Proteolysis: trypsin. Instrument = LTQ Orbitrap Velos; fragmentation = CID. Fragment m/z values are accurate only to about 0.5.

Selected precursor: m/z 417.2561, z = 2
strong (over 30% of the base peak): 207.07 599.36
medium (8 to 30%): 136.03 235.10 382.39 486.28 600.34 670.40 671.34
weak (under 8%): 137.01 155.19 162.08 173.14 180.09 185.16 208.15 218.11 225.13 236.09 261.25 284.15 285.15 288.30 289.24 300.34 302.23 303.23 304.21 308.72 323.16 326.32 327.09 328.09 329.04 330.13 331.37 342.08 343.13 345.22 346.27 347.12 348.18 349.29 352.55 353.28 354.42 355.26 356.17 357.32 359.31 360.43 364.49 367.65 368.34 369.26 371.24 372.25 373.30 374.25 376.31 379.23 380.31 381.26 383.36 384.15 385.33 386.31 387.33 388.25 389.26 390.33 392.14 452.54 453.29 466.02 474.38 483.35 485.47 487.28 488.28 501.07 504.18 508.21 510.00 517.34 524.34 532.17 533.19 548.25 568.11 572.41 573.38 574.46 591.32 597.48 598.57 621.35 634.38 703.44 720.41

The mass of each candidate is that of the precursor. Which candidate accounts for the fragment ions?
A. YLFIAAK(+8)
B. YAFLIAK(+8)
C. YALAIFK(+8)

C. Count of matched b and y ions: 2 for A, 7 for B and 9 for C.

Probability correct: 0.95
What each peak is: 207.07 [a2]; 235.10 [b2]; 285.15 [y2-NH3]; 302.23 [y2]; 348.18 [b3]; 486.28 [y4]; 487.28 [y4 M+1]; 599.36 [y5]; 600.34 [y5 M+1]; 670.40 [y6]; 671.34 [y6 M+1]